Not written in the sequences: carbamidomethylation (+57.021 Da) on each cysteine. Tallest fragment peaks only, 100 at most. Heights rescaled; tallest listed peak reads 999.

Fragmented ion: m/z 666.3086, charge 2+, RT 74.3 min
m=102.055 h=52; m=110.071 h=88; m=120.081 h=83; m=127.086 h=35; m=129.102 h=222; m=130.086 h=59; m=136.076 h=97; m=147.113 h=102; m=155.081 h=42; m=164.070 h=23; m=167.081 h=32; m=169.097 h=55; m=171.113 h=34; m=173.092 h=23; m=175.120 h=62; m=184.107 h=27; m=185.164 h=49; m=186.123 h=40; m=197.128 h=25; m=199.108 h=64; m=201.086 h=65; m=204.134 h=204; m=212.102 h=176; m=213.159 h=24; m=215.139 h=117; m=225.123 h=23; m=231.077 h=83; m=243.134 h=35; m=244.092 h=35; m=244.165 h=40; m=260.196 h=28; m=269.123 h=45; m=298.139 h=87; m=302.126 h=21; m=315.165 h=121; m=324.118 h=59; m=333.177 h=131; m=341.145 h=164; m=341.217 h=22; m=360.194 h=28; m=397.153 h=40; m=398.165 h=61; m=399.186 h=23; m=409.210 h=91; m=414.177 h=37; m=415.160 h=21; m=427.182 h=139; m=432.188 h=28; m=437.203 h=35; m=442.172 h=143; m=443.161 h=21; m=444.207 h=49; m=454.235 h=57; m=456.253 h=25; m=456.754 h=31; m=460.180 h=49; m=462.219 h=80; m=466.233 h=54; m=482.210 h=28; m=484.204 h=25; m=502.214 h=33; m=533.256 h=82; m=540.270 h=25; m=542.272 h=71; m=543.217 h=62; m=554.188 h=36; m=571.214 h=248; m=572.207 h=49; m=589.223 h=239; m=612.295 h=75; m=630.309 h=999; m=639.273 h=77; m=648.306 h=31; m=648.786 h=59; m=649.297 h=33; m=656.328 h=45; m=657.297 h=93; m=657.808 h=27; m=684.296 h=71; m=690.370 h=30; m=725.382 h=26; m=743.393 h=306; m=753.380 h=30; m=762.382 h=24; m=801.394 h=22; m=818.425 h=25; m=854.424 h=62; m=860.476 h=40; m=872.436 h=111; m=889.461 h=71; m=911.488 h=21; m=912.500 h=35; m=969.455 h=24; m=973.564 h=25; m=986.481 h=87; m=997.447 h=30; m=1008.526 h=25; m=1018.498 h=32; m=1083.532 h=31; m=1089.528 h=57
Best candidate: [+27.9949]-YGPNELPAEEGK
ID confidence: 80%
Neutral mass: 1330.603 Da
Peak identities: immonium E (102.055), int GP-CO (127.086), y(1)-H2O (129.102), y(1)-NH3 (130.086), immonium Y (136.076), y(1) (147.113), int GP (155.081), a(1) (164.070), int PA (169.097), int AE-CO (173.092), int PN-CO (184.107), y(2)-H2O (186.123), int AE (201.086), y(2) (204.134), int PN (212.102), int EL-CO (215.139), int EL-H2O (225.123), b(2)-H2O (231.077), int EL (243.134), int NE (244.092), int GPN (269.123), int PAE (298.139), y(3)-H2O (315.165), y(3) (333.177), int PNE (341.145), int GPNE (398.165), int PAEE (427.182), a(4) (432.188), b(4)-H2O (442.172), y(4)-H2O (444.207), b(4) (460.180), y(4) (462.219), int PAEEG (484.204), y(5) (533.256), y(10) 2+ (542.272), b(5)-H2O (571.214), b(5) (589.223), y(6)-H2O (612.295), y(6) (630.309), b(6)-H2O (684.296), y(7)-H2O (725.382), y(7) (743.393), y(8)-H2O (854.424), y(8) (872.436), y(9)-NH3 (969.455), y(9) (986.481), y(10) (1083.532)

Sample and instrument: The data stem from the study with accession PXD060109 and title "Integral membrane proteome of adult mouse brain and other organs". The sample is from Mus musculus. Sample conditions: genotype: wild type; material: skeletal muscle; extract: integral membrane fraction (carbonate-extracted); time: adult. The proteins had been digested by trypsin.